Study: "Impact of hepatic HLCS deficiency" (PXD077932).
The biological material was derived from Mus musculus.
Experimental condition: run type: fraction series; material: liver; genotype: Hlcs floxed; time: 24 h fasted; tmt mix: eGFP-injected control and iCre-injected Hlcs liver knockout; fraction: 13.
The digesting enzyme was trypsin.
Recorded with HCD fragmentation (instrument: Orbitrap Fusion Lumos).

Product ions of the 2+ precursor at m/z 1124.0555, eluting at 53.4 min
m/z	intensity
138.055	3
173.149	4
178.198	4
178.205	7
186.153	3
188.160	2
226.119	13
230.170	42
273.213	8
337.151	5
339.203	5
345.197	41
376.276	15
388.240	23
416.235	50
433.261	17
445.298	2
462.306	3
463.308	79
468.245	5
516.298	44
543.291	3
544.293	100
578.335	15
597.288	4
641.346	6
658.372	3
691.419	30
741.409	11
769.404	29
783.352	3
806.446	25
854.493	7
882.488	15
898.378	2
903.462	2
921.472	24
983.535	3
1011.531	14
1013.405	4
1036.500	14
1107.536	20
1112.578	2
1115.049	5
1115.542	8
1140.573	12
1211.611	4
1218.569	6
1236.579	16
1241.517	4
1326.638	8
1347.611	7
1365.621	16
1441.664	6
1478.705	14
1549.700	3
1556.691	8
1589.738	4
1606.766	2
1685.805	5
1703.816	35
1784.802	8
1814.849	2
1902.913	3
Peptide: [+229.1629]-DAQPQLEEADDDLDSK[+229.1629] - 99%
Error: +0.4 ppm
Matched intensity: 91%
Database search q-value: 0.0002
Source protein: Rho GDP-dissociation inhibitor 2 (Arhgdib, Q61599)
Residues: 5-20
Observed mass: 2246.096 Da
Residues the ladder does not order: none
Peak assignments:
b3	544.29
y2	463.31
b2	416.24
a3	516.30
cleaved tag	230.17
b1	345.20
y13	1703.82
y4	691.42
b5	769.40
y5	806.45
y6	921.47
a2	388.24
y8	1107.54
y10	1365.62
y9	1236.58
y3	578.34
b6	882.49
y1	376.28
b7	1011.53
y7	1036.50
y11	1478.71
int QP	226.12
b8	1140.57
a5	741.41
b12	1556.69
parent-NH3²⁺	1115.54
b14	1784.80
b10	1326.64
a6	854.49
y10-H2O	1347.61
b4	641.35
y9-H2O	1218.57
b11	1441.66
y13-H2O	1685.81
int PQL	339.20
parent-H2O²⁺	1115.05
int PQLE	468.25
y12-NH3	1589.74
b9	1211.61
int PQLEE	597.29
a7	983.54
y15	1902.91
y14-NH3	1814.85
a8	1112.58
y6-H2O	903.46
y2-H2O	445.30
y12	1606.77